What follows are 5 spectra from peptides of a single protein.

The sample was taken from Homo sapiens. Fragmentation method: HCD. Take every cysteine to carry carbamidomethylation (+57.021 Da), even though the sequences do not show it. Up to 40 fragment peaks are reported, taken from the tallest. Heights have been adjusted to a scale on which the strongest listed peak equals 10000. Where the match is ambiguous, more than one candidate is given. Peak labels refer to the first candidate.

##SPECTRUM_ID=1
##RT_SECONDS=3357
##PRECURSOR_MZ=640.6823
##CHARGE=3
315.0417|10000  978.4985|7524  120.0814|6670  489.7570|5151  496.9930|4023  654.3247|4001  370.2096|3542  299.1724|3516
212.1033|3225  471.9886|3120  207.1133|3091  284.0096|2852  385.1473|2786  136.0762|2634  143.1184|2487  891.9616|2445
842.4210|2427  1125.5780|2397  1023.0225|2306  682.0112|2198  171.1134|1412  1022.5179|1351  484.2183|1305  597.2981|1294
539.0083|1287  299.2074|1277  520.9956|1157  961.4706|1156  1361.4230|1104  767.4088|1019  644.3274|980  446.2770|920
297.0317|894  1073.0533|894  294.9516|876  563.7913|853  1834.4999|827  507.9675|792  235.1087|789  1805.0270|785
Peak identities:
120.0814 → imm(F)
143.1184 → a2
171.1134 → b2
212.1033 → int PN
299.1724 → b3
370.2096 → b4
385.1473 → y3
484.2183 → y4
489.7570 → y9++
597.2981 → y5
654.3247 → y6
767.4088 → y7
961.4706 → y9-NH3
978.4985 → y9
1125.5780 → y10
Best hit: GLQAVGVGIFPNLGLVNHD (near certain, 99%)

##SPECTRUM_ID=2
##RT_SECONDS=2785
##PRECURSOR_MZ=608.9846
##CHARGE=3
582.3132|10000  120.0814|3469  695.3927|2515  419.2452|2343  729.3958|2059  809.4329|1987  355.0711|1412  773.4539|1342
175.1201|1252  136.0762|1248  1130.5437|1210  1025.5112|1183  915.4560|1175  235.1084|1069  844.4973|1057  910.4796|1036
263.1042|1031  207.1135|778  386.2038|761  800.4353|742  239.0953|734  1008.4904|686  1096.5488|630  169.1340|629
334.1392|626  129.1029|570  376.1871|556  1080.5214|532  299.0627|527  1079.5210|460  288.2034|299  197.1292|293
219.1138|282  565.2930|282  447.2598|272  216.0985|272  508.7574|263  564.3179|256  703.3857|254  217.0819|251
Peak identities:
120.0814 → imm(F)
136.0762 → imm(Y)
169.1340 → int PV-CO
175.1201 → y1
197.1292 → int PV
216.0985 → int TN
217.0819 → int DT
219.1138 → int FA
288.2034 → y2
334.1392 → int FAD
386.2038 → b3
419.2452 → y3
508.7574 → b9++
564.3179 → b5-H2O
565.2930 → b5-NH3
695.3927 → y5
729.3958 → b6
800.4353 → b7
809.4329 → y6
910.4796 → y7
915.4560 → b8
1008.4904 → y8-NH3
1025.5112 → y8
1079.5210 → y9-NH3
1080.5214 → y9-NH3 isotope
1096.5488 → y9
1130.5437 → b10
Best hit: KQEPVFADTNIYMLR (near certain, 99%)

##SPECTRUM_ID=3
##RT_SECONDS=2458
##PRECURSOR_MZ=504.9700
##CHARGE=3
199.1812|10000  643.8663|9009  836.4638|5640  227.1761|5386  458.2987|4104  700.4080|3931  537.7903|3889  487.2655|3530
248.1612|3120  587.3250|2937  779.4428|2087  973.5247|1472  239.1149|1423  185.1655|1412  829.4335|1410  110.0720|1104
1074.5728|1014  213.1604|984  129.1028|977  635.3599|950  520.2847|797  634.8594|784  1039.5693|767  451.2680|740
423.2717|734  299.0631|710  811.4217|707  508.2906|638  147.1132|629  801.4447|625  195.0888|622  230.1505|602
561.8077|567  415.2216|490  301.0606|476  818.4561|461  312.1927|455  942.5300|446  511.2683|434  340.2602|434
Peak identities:
110.0720 → imm(H)
129.1028 → y1-H2O
147.1132 → y1
185.1655 → int LV-CO
195.0888 → int HG
199.1812 → a2
213.1604 → int LV
227.1761 → b2
230.1505 → y2-H2O
239.1149 → int TH
248.1612 → y2
312.1927 → int PIT
340.2602 → b3
451.2680 → int LVTH
458.2987 → y4
487.2655 → y9++
537.7903 → y10++
587.3250 → y11++
634.8594 → y12-H2O++
635.3599 → y12-H2O++ isotope
643.8663 → y12++
700.4080 → y13++
779.4428 → y7
818.4561 → y8-H2O
836.4638 → y8
973.5247 → y9
1074.5728 → y10
Best hit: ILLVTHGPSHPITK (near certain, 99%)

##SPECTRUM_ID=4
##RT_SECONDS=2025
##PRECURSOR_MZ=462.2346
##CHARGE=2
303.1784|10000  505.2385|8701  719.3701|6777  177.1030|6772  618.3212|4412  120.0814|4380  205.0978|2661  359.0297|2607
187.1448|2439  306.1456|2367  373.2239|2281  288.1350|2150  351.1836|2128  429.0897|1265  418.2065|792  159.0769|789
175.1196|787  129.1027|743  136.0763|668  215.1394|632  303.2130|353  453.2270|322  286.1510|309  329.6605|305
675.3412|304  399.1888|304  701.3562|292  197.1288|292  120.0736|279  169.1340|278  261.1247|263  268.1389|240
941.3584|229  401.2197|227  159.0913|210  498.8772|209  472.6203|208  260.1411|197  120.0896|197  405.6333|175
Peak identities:
120.0814 → imm(F)
175.1196 → y1
177.1030 → a2
187.1448 → int TL-CO
197.1288 → int TL-H2O
205.0978 → b2
215.1394 → int TL
286.1510 → y2-NH3
288.1350 → b3-H2O
303.1784 → y2
306.1456 → b3
351.1836 → y6-H2O++
401.2197 → b4-H2O
418.2065 → y3
453.2270 → parent-H2O++
505.2385 → y4
618.3212 → y5
701.3562 → y6-H2O
719.3701 → y6
Best hit: GFTLSDQR (near certain, 99%)

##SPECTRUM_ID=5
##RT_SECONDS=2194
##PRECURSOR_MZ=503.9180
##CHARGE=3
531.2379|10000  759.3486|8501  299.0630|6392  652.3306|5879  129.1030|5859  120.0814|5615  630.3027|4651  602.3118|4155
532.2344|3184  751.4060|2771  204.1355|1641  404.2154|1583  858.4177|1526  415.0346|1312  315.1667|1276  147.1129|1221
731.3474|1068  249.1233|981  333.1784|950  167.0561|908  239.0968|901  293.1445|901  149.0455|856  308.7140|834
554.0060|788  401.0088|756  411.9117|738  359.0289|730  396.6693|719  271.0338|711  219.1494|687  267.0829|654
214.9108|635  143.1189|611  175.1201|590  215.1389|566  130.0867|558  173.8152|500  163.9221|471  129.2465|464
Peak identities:
120.0814 → imm(F)
129.1030 → y1-H2O
130.0867 → y1-NH3
147.1129 → y1
204.1355 → y2
249.1233 → int FT
315.1667 → y3-H2O
333.1784 → y3
404.2154 → y4
531.2379 → b4
602.3118 → a5
630.3027 → b5
652.3306 → y6
751.4060 → y7
759.3486 → b6
858.4177 → b7
Best hit: RMENVEVFTAEGK (near certain, 99%)

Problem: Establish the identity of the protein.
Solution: Histone-lysine N-methyltransferase SMYD1 (SMYD1, Q8NB12).

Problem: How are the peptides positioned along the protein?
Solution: RMENVEVFTAEGK (5-17), GFTLSDQR (181-188), GLQAVGVGIFPNLGLVNHD (189-207), KQEPVFADTNIYMLR (338-352), ILLVTHGPSHPITK (422-435).

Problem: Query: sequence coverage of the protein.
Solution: covered=69; length=490 residues; coverage=14%